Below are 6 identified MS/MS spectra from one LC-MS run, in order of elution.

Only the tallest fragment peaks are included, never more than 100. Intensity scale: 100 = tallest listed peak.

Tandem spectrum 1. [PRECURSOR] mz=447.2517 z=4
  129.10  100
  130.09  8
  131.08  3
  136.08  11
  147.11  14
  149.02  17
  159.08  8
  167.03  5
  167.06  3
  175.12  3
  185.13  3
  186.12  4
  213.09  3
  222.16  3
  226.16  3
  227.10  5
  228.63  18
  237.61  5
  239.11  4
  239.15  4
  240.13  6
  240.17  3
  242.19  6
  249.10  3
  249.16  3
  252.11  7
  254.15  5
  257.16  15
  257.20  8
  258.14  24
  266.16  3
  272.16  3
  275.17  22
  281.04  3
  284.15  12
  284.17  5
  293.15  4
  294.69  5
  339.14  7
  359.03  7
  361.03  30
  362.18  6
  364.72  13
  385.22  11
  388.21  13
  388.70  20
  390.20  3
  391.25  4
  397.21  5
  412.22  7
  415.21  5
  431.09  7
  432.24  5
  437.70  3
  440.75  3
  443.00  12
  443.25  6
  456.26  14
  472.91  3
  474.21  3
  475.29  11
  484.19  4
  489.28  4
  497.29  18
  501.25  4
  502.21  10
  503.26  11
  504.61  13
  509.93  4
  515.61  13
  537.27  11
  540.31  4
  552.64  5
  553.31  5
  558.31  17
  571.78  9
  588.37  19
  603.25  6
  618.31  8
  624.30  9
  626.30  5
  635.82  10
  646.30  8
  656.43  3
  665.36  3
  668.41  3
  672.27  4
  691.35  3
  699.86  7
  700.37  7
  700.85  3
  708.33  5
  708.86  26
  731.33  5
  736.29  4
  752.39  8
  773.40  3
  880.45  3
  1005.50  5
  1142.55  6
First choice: IKKPEGKPDQKFDQK
Confidence in the match: near certain
Other contenders: none in contention
Observed mass: 1784.978 Da
Fragment annotation:
129.10 y1-H2O
130.09 y1-NH3
147.11 y1
242.19 b2
257.16 y2-H2O
258.14 y2-NH3
275.17 y2
388.21 y6-H2O²⁺
388.70 y6-NH3²⁺
390.20 y3
391.25 b7²⁺
397.21 y6²⁺
412.22 internal KPEG
443.00 parent-NH3⁴⁺
443.25 parent-NH3⁴⁺+i
472.91 y12³⁺
497.29 b9²⁺
503.26 y8²⁺
504.61 b13³⁺
515.61 y13³⁺
537.27 y4
558.31 y14³⁺
624.30 internal PEGKPD
665.36 y5
708.86 y12²⁺
1005.50 y8

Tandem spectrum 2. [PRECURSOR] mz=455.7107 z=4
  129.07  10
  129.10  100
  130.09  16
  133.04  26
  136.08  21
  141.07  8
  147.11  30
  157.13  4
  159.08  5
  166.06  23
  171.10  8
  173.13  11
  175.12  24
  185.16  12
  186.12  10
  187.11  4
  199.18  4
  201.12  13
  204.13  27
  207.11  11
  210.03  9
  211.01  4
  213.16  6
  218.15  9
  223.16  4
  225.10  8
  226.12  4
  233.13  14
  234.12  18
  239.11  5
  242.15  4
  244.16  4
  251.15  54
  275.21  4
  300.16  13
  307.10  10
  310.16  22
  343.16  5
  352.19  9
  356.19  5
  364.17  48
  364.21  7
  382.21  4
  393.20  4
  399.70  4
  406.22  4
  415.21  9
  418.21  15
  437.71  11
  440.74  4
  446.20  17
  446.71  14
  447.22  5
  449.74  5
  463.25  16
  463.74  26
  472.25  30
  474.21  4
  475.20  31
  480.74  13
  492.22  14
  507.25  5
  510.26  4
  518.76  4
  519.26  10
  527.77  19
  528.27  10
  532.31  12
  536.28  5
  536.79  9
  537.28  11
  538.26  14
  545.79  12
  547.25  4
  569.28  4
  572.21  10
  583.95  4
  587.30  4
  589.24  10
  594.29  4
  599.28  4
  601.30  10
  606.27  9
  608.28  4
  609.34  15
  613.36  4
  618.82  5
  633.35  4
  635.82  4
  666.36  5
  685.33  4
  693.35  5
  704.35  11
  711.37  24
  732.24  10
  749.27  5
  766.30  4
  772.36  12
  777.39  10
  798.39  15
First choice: IHTGEKPYQC(cam)NQC(cam)GK
Confidence in the match: near certain
Other contenders: none in contention
Observed mass: 1818.814 Da
Fragment annotation:
129.10 y1-H2O
130.09 y1-NH3
133.04 immonium C(cam)
136.08 immonium Y
147.11 y1
186.12 y2-H2O
187.11 y2-NH3
204.13 y2
223.16 a2
251.15 b2
352.19 b3
364.17 y3
382.21 b7²⁺
463.74 b8²⁺
474.21 y4-H2O
475.20 y4-NH3
492.22 y4
518.76 b9-H2O²⁺
519.26 b9-NH3²⁺
527.77 b9²⁺
538.26 b5
589.24 y5-NH3
599.28 b10-NH3²⁺
606.27 y5
666.36 b6
749.27 y6-NH3
766.30 y6

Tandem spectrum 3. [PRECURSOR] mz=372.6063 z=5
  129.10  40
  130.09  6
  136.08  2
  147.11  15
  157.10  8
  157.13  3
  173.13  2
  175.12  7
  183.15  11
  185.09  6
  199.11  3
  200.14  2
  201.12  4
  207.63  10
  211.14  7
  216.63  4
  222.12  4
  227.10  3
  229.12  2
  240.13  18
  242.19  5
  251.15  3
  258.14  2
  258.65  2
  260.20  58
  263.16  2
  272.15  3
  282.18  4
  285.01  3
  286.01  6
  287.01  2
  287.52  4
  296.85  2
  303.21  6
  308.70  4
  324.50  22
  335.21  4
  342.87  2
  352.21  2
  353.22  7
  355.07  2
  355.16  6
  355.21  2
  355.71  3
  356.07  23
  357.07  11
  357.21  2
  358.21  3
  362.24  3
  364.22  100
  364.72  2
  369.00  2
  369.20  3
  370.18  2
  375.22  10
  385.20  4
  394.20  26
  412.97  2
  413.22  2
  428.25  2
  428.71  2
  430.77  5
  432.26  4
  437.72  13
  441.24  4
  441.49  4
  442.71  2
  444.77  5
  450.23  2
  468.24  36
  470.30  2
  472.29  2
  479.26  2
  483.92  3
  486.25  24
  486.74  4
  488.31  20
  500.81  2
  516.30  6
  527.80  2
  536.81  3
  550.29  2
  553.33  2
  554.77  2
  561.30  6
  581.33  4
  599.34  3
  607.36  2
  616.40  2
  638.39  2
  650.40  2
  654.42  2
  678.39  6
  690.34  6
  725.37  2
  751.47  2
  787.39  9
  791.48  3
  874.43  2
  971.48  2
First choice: PLAKDLLHPSPEEEKR
Confidence in the match: near certain
Other contenders: none in contention
Observed mass: 1857.995 Da
Fragment annotation:
175.12 y1
183.15 a2
207.63 y3-H2O²⁺
211.14 b2
216.63 y3²⁺
263.16 b5²⁺
272.15 y4-H2O²⁺
282.18 b3
296.85 b8³⁺
303.21 y2
324.50 y8³⁺
357.21 internal KDL
358.21 b10³⁺
369.00 parent-H2O⁵⁺
369.20 parent-NH3⁵⁺
370.18 y9³⁺
394.20 y6²⁺
428.25 internal LAKD
428.71 y7-H2O²⁺
432.26 y3
437.72 y7²⁺
444.77 b8²⁺
470.30 internal KDLL
479.26 internal DLLH
483.92 y12³⁺
527.80 b10-H2O²⁺
536.81 b10²⁺
550.29 y14³⁺
554.77 y9²⁺
561.30 y4
638.39 b6
690.34 y5
725.37 y12²⁺
751.47 b7
787.39 y6
874.43 y7
971.48 y8

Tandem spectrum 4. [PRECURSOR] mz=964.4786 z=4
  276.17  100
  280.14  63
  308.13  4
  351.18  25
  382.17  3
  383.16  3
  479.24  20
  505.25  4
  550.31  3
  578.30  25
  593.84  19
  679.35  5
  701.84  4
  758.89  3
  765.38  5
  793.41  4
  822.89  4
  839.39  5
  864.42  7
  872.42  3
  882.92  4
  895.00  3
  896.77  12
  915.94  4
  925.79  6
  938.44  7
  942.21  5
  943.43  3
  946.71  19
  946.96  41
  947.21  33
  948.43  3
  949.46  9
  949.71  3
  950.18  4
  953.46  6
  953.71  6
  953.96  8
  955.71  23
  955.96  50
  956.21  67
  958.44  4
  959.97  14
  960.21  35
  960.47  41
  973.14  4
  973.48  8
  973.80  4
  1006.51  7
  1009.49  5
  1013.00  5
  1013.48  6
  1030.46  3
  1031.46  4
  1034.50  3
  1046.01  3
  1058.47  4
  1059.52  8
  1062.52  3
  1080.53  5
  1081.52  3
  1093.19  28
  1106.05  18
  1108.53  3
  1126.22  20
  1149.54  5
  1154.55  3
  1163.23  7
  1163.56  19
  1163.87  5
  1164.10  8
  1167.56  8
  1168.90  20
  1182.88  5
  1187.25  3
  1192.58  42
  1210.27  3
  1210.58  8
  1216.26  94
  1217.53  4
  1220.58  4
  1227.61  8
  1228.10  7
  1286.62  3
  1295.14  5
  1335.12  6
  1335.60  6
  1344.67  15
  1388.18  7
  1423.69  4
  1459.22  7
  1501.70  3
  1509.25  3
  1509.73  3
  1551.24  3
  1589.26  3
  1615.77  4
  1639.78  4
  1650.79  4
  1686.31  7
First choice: AHAAQVTC(cam)VAASPHKDSVFLSC(cam)SEDNRILLWDTR
Confidence in the match: very likely
Other contenders: none in contention
Observed mass: 3853.885 Da
Fragment annotation:
276.17 y2
280.14 b3
351.18 b4
479.24 b5
505.25 b10²⁺
550.31 a6
578.30 b6
593.84 y9²⁺
679.35 b7
765.38 b15²⁺
822.89 b16²⁺
839.39 b8
864.42 y21³⁺
882.92 y14²⁺
896.77 y22³⁺
915.94 b18²⁺
925.79 y23³⁺
938.44 b9
946.71 y33⁴⁺
946.96 y33⁴⁺+i
947.21 y33⁴⁺+2i
949.46 y24³⁺
959.97 parent-H2O⁴⁺
960.21 parent-NH3⁴⁺
960.47 parent-NH3⁴⁺+i
973.14 y25³⁺
1009.49 b10
1013.00 y16²⁺
1046.01 b20²⁺
1059.52 y27³⁺
1062.52 y17²⁺
1080.53 b11
1093.19 y28³⁺
1106.05 y18²⁺
1126.22 y29³⁺
1149.54 b12-H2O
1154.55 y19-H2O²⁺
1163.56 y19²⁺
1167.56 b12
1168.90 y30³⁺
1192.58 y31³⁺
1216.26 y32³⁺
1227.61 y20²⁺
1335.12 b25²⁺
1344.67 y22²⁺
1388.18 y23²⁺
1423.69 y24²⁺
1459.22 y25²⁺
1639.78 b30²⁺

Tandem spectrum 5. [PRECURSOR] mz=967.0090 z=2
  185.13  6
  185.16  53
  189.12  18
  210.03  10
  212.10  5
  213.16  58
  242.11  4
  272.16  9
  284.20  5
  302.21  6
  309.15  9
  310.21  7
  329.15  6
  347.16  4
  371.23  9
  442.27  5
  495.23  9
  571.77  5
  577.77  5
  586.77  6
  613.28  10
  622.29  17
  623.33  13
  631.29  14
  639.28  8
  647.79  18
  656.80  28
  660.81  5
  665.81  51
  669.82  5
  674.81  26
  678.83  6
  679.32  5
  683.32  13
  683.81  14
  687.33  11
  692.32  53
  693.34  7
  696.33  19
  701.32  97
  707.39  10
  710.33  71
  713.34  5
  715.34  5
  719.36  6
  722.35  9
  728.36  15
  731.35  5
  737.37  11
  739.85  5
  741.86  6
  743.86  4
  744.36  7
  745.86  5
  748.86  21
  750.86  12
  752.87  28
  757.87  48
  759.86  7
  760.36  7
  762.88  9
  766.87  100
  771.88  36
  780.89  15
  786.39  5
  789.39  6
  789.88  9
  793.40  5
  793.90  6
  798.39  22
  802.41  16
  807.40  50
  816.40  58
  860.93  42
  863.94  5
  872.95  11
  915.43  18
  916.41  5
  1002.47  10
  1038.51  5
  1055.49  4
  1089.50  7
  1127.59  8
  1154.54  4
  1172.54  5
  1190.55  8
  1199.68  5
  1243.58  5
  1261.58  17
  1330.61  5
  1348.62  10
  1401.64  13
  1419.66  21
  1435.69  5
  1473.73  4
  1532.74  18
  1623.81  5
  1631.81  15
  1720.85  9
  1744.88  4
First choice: VLPPNWKYESSTASALVA
Confidence in the match: very likely
Other contenders: none in contention
Observed mass: 1932.003 Da
Fragment annotation:
185.16 a2
189.12 y2
213.16 b2
272.16 internal SAL
284.20 y3-H2O
302.21 y3
309.15 internal PPN
310.21 b3
347.16 internal SSTA
371.23 internal SALV
442.27 y5-H2O
495.23 internal PPNW
623.33 internal PPNWK
693.34 b12-NH3²⁺
707.39 b6
728.36 b13-H2O²⁺
737.37 b13²⁺
771.88 b14-H2O²⁺
780.89 b14²⁺
786.39 internal PPNWKY
807.40 b15-H2O²⁺
816.40 b15²⁺
860.93 y16²⁺
863.94 b16-H2O²⁺
872.95 b16²⁺
1127.59 b9
1473.73 b13
1623.81 y15
1631.81 b15
1720.85 y16
1744.88 b16

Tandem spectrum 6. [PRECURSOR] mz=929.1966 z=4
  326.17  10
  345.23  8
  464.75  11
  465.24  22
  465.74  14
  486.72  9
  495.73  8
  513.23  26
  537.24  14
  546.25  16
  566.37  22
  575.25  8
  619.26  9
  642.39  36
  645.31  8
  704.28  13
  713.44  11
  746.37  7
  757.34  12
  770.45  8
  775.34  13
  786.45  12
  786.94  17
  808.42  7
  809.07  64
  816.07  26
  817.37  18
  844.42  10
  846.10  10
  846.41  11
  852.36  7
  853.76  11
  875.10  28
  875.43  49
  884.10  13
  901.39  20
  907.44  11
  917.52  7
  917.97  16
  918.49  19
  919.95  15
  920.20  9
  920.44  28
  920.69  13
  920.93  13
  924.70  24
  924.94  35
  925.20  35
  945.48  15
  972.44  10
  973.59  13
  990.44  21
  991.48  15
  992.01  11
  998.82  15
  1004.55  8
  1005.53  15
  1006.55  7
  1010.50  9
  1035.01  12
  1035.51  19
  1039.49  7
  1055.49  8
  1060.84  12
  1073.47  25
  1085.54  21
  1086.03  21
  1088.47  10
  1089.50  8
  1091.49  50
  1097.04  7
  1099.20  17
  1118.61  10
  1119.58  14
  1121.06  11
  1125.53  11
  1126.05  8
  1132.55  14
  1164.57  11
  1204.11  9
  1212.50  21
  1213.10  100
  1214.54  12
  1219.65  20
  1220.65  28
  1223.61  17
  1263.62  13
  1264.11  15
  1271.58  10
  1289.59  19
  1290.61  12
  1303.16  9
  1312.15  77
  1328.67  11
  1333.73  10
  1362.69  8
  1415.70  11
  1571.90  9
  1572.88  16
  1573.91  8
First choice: ESEKTAESQTPTPSATSFFSGKSPVTTLLEC(cam)MHK
Confidence in the match: near certain
Other contenders: none in contention
Observed mass: 3712.757 Da
Fragment annotation:
465.74 y7²⁺
486.72 b9-H2O²⁺
495.73 b9²⁺
537.24 b10-H2O²⁺
546.25 b10²⁺
575.25 y4
645.31 b12²⁺
704.28 y5
757.34 b7-H2O
775.34 b7
809.07 y22³⁺
817.37 y6
844.42 y15²⁺
875.10 y24³⁺
875.43 y24³⁺+i
917.97 y16²⁺
924.70 parent-H2O⁴⁺
924.94 parent-NH3⁴⁺
925.20 parent-NH3⁴⁺+i
972.44 b9-H2O
990.44 b9
991.48 y17²⁺
1035.01 y18²⁺
1035.51 y18²⁺+i
1073.47 b10-H2O
1085.54 y19²⁺
1091.49 b10
1121.06 y20²⁺
1132.55 y9
1164.57 y21²⁺
1204.11 y22-H2O²⁺
1213.10 y22²⁺
1263.62 y23²⁺
1271.58 b12-H2O
1289.59 b12
1303.16 y24-H2O²⁺
1312.15 y24²⁺
1328.67 y11
1362.69 y25²⁺
1415.70 y12

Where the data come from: Origin (species): Homo sapiens. Enzyme: trypsin. Note that the data were acquired on Q Exactive with HCD fragmentation.